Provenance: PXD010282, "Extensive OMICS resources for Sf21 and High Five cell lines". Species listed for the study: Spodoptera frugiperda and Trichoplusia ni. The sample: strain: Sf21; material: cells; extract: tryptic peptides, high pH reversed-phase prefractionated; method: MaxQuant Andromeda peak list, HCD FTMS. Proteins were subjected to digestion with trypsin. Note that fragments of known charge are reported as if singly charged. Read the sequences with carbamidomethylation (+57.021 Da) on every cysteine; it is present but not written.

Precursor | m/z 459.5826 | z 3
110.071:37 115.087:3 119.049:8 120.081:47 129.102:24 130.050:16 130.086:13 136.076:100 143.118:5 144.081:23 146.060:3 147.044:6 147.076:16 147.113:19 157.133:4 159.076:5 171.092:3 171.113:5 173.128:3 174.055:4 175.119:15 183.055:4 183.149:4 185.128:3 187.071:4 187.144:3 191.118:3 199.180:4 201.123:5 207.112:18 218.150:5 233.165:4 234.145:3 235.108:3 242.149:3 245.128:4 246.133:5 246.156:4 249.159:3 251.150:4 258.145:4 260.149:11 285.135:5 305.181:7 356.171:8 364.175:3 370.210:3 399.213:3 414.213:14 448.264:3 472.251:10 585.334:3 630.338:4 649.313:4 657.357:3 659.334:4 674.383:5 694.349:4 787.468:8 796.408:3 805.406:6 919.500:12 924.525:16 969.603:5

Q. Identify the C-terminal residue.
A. Lysine (K).

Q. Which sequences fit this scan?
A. YAAFHLQQLSAK, 99%

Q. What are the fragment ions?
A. immonium H (110.07); immonium F (120.08); y1-H2O (129.10); y1-NH3 (130.09); immonium Y (136.08); y1 (147.11); SA internal (159.08); y2-NH3 (201.12); a2 (207.11); y2 (218.15); b2 (235.11); LQ internal (242.15); HL internal (251.15); FH internal (285.14); y3 (305.18); AFH internal (356.17); LQQ internal (370.21); y6-NH3 (657.36); y6 (674.38); y7 (787.47); y8 (924.53)

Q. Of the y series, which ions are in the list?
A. y1, y2, y3, y6, y7 and y8.

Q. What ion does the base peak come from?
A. The peak at m/z 136.076 comes from immonium Y, that is, the immonium ion of tyrosine.

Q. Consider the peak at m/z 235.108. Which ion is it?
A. m/z 235.108, ion b2, the first 2 residues (YA), charge 1+.